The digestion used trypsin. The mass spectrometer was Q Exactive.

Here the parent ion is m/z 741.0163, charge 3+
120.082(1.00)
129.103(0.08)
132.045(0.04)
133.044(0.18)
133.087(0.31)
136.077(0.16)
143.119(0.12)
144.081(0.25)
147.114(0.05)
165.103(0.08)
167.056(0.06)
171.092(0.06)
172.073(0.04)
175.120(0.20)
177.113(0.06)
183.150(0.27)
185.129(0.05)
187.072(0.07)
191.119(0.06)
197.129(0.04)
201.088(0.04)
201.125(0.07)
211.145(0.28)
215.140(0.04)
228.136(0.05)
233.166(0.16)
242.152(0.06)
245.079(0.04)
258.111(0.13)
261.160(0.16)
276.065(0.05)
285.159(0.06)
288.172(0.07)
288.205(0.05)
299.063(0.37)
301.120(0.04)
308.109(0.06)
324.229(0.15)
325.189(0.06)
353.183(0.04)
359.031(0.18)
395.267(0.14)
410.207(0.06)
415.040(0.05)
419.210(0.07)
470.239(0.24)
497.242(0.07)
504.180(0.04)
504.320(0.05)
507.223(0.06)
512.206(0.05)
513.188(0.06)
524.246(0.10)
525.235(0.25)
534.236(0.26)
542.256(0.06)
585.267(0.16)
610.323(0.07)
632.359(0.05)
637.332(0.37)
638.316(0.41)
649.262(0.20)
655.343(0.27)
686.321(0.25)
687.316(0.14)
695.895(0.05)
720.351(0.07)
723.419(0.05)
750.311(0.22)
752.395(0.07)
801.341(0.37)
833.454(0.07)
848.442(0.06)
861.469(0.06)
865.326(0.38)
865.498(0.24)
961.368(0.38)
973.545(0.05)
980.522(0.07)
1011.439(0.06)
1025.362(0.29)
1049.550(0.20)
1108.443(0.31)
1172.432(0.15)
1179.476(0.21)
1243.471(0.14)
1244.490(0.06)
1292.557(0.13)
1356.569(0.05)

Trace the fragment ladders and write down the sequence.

For precursor m/z 741.0163 and charge 3+: neutral mass 2220.027 Da.

y fragments, read from the C-terminus, starting with one water and one proton (19.018):
y1 175.120: +156.102 = R
y3 419.210: +244.090 = possibly M(+15.99) + P (order not shown)
y4 534.236: +115.026 = perhaps D
y5 649.262: +115.026 = D
y6 750.311: +101.049 = T
y7 865.326: +115.015 = D
y8 1025.362: +160.036 = C(+57.02)
y9 1172.432: +147.070 = F
y10 1243.471: +71.039 = A
y11 1356.569: +113.098 = L/I
Subtract the last y ion from the whole peptide (MH+): 864.47 = an unread stretch

From the N-terminus, the b series, with one proton (1.007) as its origin:
b 187.072: +186.065 = possibly W, or A + D, or E + G (order not shown)
b 258.111: +71.039 = A
b 542.256: +284.145 = possibly F + H, or Q + R (order not shown)
b 655.343: +113.087 = L/I
b 752.395: +97.052 = P

Joining the ladders at b 752.395 and y 1356.569: 113.08 = L/I

Putting the steps together: {186.065}A{284.145}LPLLAFC(cam)DTD{115.026}{244.090}R. This is not a full sequence. Any L could be I.

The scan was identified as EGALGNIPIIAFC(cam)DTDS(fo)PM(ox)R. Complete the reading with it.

EG accounts for the 186.065 gap (calc. 186.064).
LGN accounts for the 284.145 gap (calc. 284.148).
S(fo) accounts for the 115.026 gap (calc. 115.027).
PM(ox) accounts for the 244.090 gap (calc. 244.088).
Whole peptide: calculated 2220.019 Da, measured 2220.027.

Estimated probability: 0.90
Fragment annotation:
imm(F): 120.082
imm(C(cam)): 133.044
y1: 175.120
b2: 187.072
internal GAL: 242.152
b3: 258.111
internal LGN: 285.159
internal IPI: 324.229
internal NIP: 325.189
b4-H2O: 353.183
internal PIIA: 395.267
b5-H2O: 410.207
y3: 419.210
y4-CH4SO: 470.239
y8-H2O^2: 504.180
y8^2: 513.188
b6-H2O: 524.246
b6-NH3: 525.235
y4: 534.236
b6: 542.256
y5-CH4SO: 585.267
b7-H2O: 637.332
b7-NH3: 638.316
y5: 649.262
b7: 655.343
y6: 750.311
b8: 752.395
y7-CH4SO: 801.341
b9-NH3: 848.442
y7: 865.326
y8-CH4SO: 961.368
y8: 1025.362
y9-CH4SO: 1108.443
y9: 1172.432
y10-CH4SO: 1179.476
y10: 1243.471
y11-CH4SO: 1292.557
y11: 1356.569